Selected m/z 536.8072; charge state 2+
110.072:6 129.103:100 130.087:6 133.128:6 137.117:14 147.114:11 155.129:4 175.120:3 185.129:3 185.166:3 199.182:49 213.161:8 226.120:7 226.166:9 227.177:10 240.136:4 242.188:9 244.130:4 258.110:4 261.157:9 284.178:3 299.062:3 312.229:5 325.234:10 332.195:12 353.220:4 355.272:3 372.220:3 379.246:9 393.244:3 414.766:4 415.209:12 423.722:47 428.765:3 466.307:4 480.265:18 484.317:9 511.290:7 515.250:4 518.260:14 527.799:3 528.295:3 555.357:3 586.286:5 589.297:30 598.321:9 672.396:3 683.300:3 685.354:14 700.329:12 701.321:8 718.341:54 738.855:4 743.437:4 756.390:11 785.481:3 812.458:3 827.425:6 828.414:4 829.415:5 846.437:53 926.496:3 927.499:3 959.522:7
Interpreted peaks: 147.11 y1, 261.16 y2, 332.20 y3, 518.26 y5, 589.30 y6, 718.34 y7, 846.44 y8, 423.72 y8^2+, 959.52 y9, 480.27 y9^2+, 227.18 b2, 355.27 b3, 484.32 b4, 555.36 b5, 812.46 b8, 926.50 b9, 129.10 y1-H2O, 130.09 y1-NH3, 244.13 y2-NH3, 700.33 y7-H2O, 701.32 y7-NH3, 829.42 y8-NH3, 415.21 y8-NH3^2+, 466.31 b4-H2O, 199.18 a2, 527.80 parent-H2O^2+, 528.30 parent-NH3^2+, 242.19 internal-LK, 258.11 internal-EAG
Proposed sequence: LLKEAGEANK, 99%
Modified residues: none | Chemical formula: C46H81N13O16 | Monoisotopic mass: 1071.5924 Da | Explained intensity: 72% | Cleavages seen: 8 of 9 | Taxon: Homo sapiens | Neutral mass: 1071.600 Da | Residues whose order the peaks leave open: G6-E7

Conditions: The sample was taken from Homo sapiens. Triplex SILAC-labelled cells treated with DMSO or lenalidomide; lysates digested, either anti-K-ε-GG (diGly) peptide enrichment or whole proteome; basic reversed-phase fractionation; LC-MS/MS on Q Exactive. Recorded for this sample: extract: whole proteome; method: triplex SILAC (light/medium/heavy), basic reversed-phase fractionation, Q Exactive; silac mix: light DMSO, medium lenalidomide 1 uM, heavy lenalidomide 10 uM; fraction: 16. The peptides result from digestion with trypsin. Acquired with HCD fragmentation.